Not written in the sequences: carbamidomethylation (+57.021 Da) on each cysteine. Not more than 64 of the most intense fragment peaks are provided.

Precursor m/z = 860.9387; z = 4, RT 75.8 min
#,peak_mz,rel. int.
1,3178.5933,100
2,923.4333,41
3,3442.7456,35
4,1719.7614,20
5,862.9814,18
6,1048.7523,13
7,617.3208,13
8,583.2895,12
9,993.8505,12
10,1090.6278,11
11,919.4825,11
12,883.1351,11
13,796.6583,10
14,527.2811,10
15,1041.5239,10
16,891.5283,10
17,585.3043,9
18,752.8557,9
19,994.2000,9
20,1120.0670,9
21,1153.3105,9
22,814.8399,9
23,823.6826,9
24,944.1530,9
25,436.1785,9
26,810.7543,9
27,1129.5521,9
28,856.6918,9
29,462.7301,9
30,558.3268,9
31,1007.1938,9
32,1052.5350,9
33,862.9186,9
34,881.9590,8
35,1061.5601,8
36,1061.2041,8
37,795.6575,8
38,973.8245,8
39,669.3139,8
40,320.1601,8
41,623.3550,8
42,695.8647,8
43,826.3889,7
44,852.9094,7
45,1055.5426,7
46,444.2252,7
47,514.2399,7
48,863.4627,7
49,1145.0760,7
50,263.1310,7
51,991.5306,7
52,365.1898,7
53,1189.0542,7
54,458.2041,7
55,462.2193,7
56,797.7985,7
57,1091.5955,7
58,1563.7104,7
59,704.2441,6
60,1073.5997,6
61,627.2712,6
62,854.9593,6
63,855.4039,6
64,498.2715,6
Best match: YVGSGFSVGLQGSVNKIDKYVTFAPSAPGHDSR (0.90)
PTMs: none
Molecular formula: C154H234N42O48
Precursor mass error: +2.8 ppm
Cleavages seen: 9 of 32
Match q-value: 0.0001
Matched peaks: 3178.59 is y31, 923.43 is y9, 583.29 is y16³⁺, 1041.52 is b20-H2O²⁺, 752.86 is y14²⁺, 944.15 is y27³⁺, 856.69 is p-NH3⁴⁺, 320.16 is b3, 826.39 is y8, 514.24 is y4, 1145.08 is y21²⁺, 462.22 is y9²⁺

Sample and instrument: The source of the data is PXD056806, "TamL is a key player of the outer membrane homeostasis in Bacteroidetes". The specimen is from Flavobacterium johnsoniae. Recorded for this sample: medium: CYE medium. The proteins had been digested by trypsin. The mass spectrometer used for acquisition was timsTOF Pro.